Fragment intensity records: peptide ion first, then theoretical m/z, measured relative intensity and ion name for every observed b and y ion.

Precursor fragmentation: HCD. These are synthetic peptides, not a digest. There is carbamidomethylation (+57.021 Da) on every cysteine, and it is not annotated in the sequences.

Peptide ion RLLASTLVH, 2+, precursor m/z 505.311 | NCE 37
156.077|100 = y1
255.145|8 = y2
271.176|1 = b5++
368.229|1 = y3
383.277|1 = b3
454.314|1 = b4
541.346|1 = b5
642.393|12 = b6
740.430|2 = y7
755.477|15 = b7
853.514|2 = y8
854.546|8 = b8

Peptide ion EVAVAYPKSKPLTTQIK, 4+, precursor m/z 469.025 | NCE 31
147.113|22 = y1
229.118|6 = b2
260.197|5 = y2
400.747|22 = y7++
414.259|50 = y11+++
468.613|24 = y12+++
489.303|4 = y4
492.292|37 = y13+++
525.315|34 = y14+++
548.994|35 = y15+++
572.358|7 = y10++
590.351|14 = y5
620.885|100 = y11++
702.417|17 = y12++
703.435|9 = y6
737.935|52 = y13++
787.469|4 = y14++
800.488|18 = y7
928.583|3 = y8
1015.615|7 = y9

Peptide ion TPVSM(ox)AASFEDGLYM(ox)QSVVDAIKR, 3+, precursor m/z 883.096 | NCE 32
175.119|44 = y1
199.108|31 = b2
298.176|24 = b3
303.214|21 = y2
385.208|11 = b4
416.298|12 = y3
444.269|7 = y8++
487.335|57 = y4
508.298|7 = y9++
532.244|7 = b5
581.816|17 = y10++
602.362|44 = y5
603.281|14 = b6
663.348|22 = y11++
674.318|28 = b7
701.430|71 = y6
748.401|12 = y13++
761.350|12 = b8
800.499|52 = y7
805.914|8 = y14++
887.531|100 = y8
908.418|10 = b9
943.969|6 = y16++
987.485|12 = y17++
1015.589|71 = y9
1023.004|25 = y18++
1037.461|8 = b10
1058.523|16 = y19++
1152.488|8 = b11
1162.625|43 = y10
1175.556|18 = y21++
1209.509|37 = b12
1322.593|16 = b13
1325.688|26 = y11
1495.794|8 = y13

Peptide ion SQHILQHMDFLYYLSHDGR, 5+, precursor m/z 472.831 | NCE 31
175.119|7 = y1
216.098|10 = b2
232.140|42 = y2
242.617|21 = y4++
283.140|1 = y7+++
286.133|34 = y5++
337.495|2 = y8+++
342.675|29 = y6++
347.167|19 = y3
353.157|21 = b3
364.175|2 = b9+++
422.725|16 = b7++
424.206|42 = y7++
424.212|42 = y10+++
466.241|11 = b4
484.226|24 = y4
488.245|8 = b8++
505.738|22 = y8++
506.234|17 = y12+++
545.759|100 = b9++
562.280|1 = y9++
571.258|95 = y5
579.325|7 = b5
619.293|36 = b10++
675.835|6 = b11++
684.342|49 = y6
707.383|10 = b6
844.442|4 = b7
847.406|9 = y7
1090.510|4 = b9
1237.578|2 = b10

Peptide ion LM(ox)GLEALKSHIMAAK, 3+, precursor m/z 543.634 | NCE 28
147.113|14 = y1
218.150|5 = y2
261.127|13 = b2
289.187|5 = y3
318.148|7 = b3
379.205|4 = y7++
420.228|7 = y4
443.252|4 = y8++
499.794|4 = y9++
533.312|2 = y5
535.313|10 = y10++
548.795|1 = b10++
599.834|14 = y11++
605.337|2 = b11++
631.312|2 = b6
656.376|5 = y12++
670.370|4 = y6
670.857|8 = b12++
684.887|100 = y13++
706.375|4 = b13++
757.403|14 = y7
758.405|44 = y14++
885.497|7 = y8
998.582|4 = y9

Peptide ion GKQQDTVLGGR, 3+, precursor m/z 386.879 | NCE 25
175.119|17 = y1
186.124|5 = b2
201.627|10 = y4++
232.140|6 = y2
251.161|1 = y5++
289.162|63 = y3
329.661|7 = b6++
379.196|1 = b7++
402.246|100 = y4
423.227|2 = y8++
442.241|2 = b4
464.248|1 = b9++
487.257|6 = y9++
501.314|14 = y5
557.268|6 = b5
602.362|2 = y6
658.315|13 = b6
757.384|11 = b7
845.448|1 = y8

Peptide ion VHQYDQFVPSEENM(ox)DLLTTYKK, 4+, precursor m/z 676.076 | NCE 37
147.113|33 = y1
237.135|34 = b2
275.208|24 = y2
322.145|15 = b5++
365.193|45 = b3
386.175|11 = b6++
438.271|17 = y3
528.257|14 = b4
539.319|30 = y4
562.275|7 = y14+++
640.366|44 = y5
643.283|36 = b5
753.451|26 = y6
771.342|100 = b6
794.382|11 = y13++
842.909|30 = y14++
866.535|19 = y7
892.443|11 = y15++
918.410|74 = b7
981.562|8 = y8
1242.640|8 = y10